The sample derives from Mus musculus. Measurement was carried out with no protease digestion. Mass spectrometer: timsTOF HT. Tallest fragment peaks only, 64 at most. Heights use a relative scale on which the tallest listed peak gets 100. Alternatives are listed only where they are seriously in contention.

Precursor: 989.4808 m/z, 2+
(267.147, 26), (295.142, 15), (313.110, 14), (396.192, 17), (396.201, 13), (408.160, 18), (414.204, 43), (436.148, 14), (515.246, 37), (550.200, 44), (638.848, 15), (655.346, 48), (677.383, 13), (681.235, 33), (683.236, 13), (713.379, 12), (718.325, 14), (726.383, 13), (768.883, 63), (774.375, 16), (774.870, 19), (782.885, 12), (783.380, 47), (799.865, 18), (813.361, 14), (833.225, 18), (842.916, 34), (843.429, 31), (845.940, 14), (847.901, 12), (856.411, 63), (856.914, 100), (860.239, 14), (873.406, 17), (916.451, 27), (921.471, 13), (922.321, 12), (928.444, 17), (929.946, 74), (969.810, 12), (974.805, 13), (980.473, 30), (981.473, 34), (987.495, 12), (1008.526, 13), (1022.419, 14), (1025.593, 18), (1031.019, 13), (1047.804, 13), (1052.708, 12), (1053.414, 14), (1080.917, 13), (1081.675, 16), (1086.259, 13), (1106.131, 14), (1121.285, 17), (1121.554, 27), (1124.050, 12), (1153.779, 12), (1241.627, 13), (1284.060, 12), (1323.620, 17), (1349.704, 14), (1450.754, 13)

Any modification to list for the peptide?
Yes, acetylation on the N-terminus.

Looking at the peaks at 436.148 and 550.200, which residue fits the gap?
The separation is 114.052, consistent with asparagine (N) at residue mass 114.043.

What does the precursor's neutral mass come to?
That works out to 1976.947 Da: (m/z − 1.00728) × 2.

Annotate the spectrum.
414.204 y3, 655.346 y6, 928.444 y9, 436.148 b3, 550.200 b4, 681.235 b5, 1121.554 b9, 1323.620 b11, 782.885 b14++, 856.411 b15++, 929.946 b16++, 396.192 y3-H2O, 774.375 b14-NH3++, 847.901 b15-NH3++, 408.160 a3, 980.473 precursor-H2O++, 774.870 b14-NH3++ isotope, 856.914 b15++ isotope

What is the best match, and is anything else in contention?
[Acetyl]-MDFNMKKLASDAGIFFT
P(correct): 0.99

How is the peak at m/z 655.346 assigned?
That's y6 at m/z 655.346, in other words the last 6 residues (AGIFFT), charge 1+.

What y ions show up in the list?
y3, y6 and y9.